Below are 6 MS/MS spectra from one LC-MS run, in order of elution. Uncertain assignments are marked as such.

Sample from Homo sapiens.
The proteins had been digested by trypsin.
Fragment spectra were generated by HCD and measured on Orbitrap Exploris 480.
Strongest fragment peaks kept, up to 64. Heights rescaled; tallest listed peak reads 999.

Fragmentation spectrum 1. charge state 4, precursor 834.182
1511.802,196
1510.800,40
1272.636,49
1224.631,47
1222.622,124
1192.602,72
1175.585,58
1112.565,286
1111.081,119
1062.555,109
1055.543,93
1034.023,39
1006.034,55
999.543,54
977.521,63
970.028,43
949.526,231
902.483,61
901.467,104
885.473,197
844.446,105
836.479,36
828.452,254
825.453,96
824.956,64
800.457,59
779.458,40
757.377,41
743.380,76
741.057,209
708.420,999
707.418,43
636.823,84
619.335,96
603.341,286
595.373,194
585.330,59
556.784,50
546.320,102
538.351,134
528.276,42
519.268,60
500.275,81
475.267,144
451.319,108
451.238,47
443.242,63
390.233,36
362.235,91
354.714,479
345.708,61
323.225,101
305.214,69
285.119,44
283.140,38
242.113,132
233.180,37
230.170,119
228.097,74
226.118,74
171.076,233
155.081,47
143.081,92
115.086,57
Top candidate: (+304.21)-GPSGPQGP(+15.99)GGP(+15.99)P(+15.99)GP(+15.99)K(+304.21)GNSGEP(+15.99)GAP(+15.99)GSK(+304.21), probability 0.70
Explained peaks: 451.319 y1 | 538.351 y2 | 595.373 y3 | 708.420 y4 | 354.714 y4++ | 779.458 y5 | 390.233 y5++ | 836.479 y6 | 949.526 y7 | 475.267 y7++ | 1222.622 y10 | 970.028 y14++ | 362.235 b1 | 546.320 b3 | 603.341 b4 | 828.452 b6 | 885.473 b7 | 1055.543 b9 | 1112.565 b10 | 345.708 y4-H2O++ | 585.330 b4-H2O | 800.457 a6 | 143.081 internal GP(+15.99)-CO | 155.081 internal GP | 171.076 internal GP(+15.99) | 226.118 internal PQ | 228.097 internal GP(+15.99)G | 242.113 internal PSG | 283.140 internal GPQ | 285.119 internal GP(+15.99)GG | 305.214 tag ion

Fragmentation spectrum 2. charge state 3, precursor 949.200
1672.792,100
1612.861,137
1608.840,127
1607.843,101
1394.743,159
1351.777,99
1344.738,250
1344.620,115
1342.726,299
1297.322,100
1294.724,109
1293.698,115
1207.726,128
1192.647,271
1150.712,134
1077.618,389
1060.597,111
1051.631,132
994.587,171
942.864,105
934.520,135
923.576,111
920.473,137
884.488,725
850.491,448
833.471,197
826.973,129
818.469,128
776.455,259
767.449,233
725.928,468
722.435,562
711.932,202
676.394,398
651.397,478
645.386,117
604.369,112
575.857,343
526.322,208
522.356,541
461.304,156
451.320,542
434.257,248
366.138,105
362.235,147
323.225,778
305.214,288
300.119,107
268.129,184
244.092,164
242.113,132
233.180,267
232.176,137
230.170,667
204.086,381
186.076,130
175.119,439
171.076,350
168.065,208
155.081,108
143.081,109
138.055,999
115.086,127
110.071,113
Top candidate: (+304.21)-EGK(+304.21)QVGSGVTTDQVQAEAK(+304.21) at M+1, probability 0.99
Explained peaks: 451.320 y1 | 522.356 y2 | 651.397 y3 | 722.435 y4 | 850.491 y5 | 1077.618 y7 | 1192.647 y8 | 1293.698 y9 | 1394.743 y10 | 434.257 b1 | 923.576 b3 | 1051.631 b4 | 526.322 b4++ | 1150.712 b5 | 575.857 b5++ | 1207.726 b6 | 604.369 b6++ | 1351.777 b8 | 676.394 b8++ | 725.928 b9++ | 776.455 b10++ | 826.973 b11++ | 884.488 b12++ | 833.471 y5-NH3 | 1060.597 y7-NH3 | 767.449 b10-H2O++ | 818.469 b11-NH3++ | 942.864 precursor-H2O+++ | 244.092 internal DQ | 305.214 tag ion

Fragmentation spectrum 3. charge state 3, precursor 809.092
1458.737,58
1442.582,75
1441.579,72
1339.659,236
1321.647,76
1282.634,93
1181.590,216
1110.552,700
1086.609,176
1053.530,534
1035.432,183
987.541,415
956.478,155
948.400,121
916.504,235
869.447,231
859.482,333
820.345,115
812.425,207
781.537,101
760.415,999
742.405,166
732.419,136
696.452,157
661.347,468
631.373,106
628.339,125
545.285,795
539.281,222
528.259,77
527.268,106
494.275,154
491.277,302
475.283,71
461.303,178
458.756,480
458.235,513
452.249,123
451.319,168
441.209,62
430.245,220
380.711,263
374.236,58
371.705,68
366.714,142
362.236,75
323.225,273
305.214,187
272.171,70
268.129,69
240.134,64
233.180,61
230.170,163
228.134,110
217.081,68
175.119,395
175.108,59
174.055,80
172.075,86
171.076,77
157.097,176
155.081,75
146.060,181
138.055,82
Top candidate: (+304.21)-GEP(+15.99)GVVGAVGTAGPSGPSGLPGER, probability 0.75
Explained peaks: 175.119 y1 | 458.235 y4 | 628.339 y6 | 812.425 y8 | 869.447 y9 | 956.478 y10 | 1053.530 y11 | 527.268 y11++ | 1110.552 y12 | 1181.590 y13 | 1282.634 y14 | 1339.659 y15 | 362.236 b1 | 491.277 b2 | 661.347 b4 | 760.415 b5 | 859.482 b6 | 916.504 b7 | 987.541 b8 | 1086.609 b9 | 441.209 y4-NH3 | 1321.647 y15-H2O | 742.405 b5-H2O | 732.419 a5 | 155.081 internal GP | 157.097 internal GV | 171.076 internal P(+15.99)G | 228.134 internal VGA | 452.249 internal PSGLP | 305.214 tag ion

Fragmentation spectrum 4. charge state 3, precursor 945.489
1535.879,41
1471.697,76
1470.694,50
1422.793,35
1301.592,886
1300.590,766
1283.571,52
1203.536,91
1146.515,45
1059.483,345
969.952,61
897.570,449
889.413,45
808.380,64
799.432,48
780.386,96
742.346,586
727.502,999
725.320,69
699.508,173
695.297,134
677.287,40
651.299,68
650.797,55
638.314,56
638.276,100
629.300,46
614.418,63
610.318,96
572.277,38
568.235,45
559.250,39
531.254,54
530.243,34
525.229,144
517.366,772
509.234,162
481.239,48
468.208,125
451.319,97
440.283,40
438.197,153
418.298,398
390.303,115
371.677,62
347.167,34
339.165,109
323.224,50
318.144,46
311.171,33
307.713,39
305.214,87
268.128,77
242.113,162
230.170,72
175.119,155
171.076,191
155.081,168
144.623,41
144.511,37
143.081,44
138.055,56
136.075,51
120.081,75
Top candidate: (+304.21)-IVPLP(+15.99)GPP(+15.99)GAEGLPGSP(+15.99)GFP(+15.99)GPQGDR, probability 0.70
Explained peaks: 175.119 y1 | 347.167 y3 | 572.277 y5 | 629.300 y6 | 742.346 y7 | 371.677 y7++ | 889.413 y8 | 1059.483 y10 | 530.243 y10++ | 1146.515 y11 | 1203.536 y12 | 1300.590 y13 | 650.797 y13++ | 1470.694 y15 | 418.298 b1 | 517.366 b2 | 614.418 b3 | 727.502 b4 | 897.570 b6 | 725.320 y7-NH3 | 1283.571 y13-NH3 | 390.303 a1 | 699.508 a4 | 143.081 internal P(+15.99)G-CO | 155.081 internal GP | 171.076 internal P(+15.99)G | 242.113 internal P(+15.99)GA | 268.128 internal P(+15.99)GP | 318.144 internal P(+15.99)GF | 339.165 internal PP(+15.99)GA | 438.197 internal P(+15.99)GPP(+15.99)G | 468.208 internal PP(+15.99)GAE | 509.234 internal P(+15.99)GPP(+15.99)GA | 525.229 internal PP(+15.99)GAEG | 559.250 internal PGSP(+15.99)GF | 568.235 internal P(+15.99)GPQGD | 120.081 immonium F | 305.214 tag ion | 651.299 y13++ isotope | 1301.592 y13 isotope | 1471.697 y15 isotope

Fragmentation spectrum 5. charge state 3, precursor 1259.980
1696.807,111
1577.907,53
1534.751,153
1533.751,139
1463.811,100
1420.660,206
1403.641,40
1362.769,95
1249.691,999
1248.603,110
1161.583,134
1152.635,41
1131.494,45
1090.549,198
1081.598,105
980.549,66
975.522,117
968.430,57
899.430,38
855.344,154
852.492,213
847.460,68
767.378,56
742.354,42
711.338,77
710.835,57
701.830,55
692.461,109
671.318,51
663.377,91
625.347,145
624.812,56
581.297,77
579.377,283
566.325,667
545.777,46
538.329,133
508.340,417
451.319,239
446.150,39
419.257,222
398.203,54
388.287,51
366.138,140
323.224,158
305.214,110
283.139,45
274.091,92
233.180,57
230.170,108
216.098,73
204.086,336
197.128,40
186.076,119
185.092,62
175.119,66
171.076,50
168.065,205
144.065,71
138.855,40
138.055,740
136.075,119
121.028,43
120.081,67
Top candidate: (+304.21)-NFPPSQDASGDLYTTSSQLTLPATQC(+57.02)LAGK(+304.21) at M+1, probability 0.99
From protein: Immunoglobulin heavy constant alpha 1 (IGHA1, P01876)
Taxon: Homo sapiens
Explained peaks: 451.319 y1 | 508.340 y2 | 579.377 y3 | 692.461 y4 | 852.492 y5 | 980.549 y6 | 1081.598 y7 | 1152.635 y8 | 1249.691 y9 | 625.347 y9++ | 1362.769 y10 | 1463.811 y11 | 419.257 b1 | 566.325 b2 | 663.377 b3 | 847.460 b5 | 975.522 b6 | 1090.549 b7 | 1161.583 b8 | 1420.660 b11 | 1533.751 b12 | 1696.807 b13 | 1403.641 b11-NH3 | 538.329 a2 | 185.092 internal PS | 216.098 internal SQ | 398.203 internal PATQ | 671.318 internal PATQC(+57.02)L | 120.081 immonium F | 136.075 immonium Y | 305.214 tag ion | 1534.751 b12 isotope

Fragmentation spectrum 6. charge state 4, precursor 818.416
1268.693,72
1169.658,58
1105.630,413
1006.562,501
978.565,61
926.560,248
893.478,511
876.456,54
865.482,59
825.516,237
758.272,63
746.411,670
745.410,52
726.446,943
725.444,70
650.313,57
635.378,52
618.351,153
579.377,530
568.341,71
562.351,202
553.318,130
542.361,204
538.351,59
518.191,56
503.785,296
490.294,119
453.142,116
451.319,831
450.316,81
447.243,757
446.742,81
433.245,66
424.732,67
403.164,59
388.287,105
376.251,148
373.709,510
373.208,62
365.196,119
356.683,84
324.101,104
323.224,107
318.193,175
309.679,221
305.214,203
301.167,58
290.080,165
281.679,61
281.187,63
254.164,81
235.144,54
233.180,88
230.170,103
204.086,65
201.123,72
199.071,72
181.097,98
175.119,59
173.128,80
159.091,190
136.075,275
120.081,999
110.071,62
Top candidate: (+304.21)-ANQQFLVYC(+57.02)EIDGSGN(+0.98)GWTVFQK(+304.21), probability 0.70; else (+304.21)-ANQQFLVYC(+57.02)EIDGSGNGWTVFQK(+304.21) at M+1, probability 0.15
From protein: Fibrinogen gamma chain (FGG, P02679)
Taxon: Homo sapiens
Explained peaks, assuming the first: 451.319 y1 | 579.377 y2 | 726.446 y3 | 825.516 y4 | 926.560 y5 | 1169.658 y7 | 376.251 b1 | 490.294 b2 | 618.351 b3 | 746.411 b4 | 893.478 b5 | 1006.562 b6 | 1105.630 b7 | 1268.693 b8 | 562.351 y2-NH3 | 281.679 y2-NH3++ | 876.456 b5-NH3 | 865.482 a5 | 978.565 a6 | 173.128 internal TV-CO | 201.123 internal TV | 290.080 internal C(+57.02)E | 324.101 internal YC(+57.02) | 403.164 internal C(+57.02)EI | 453.142 internal YC(+57.02)E | 518.191 internal C(+57.02)EID | 120.081 immonium F | 136.075 immonium Y | 159.091 immonium W | 305.214 tag ion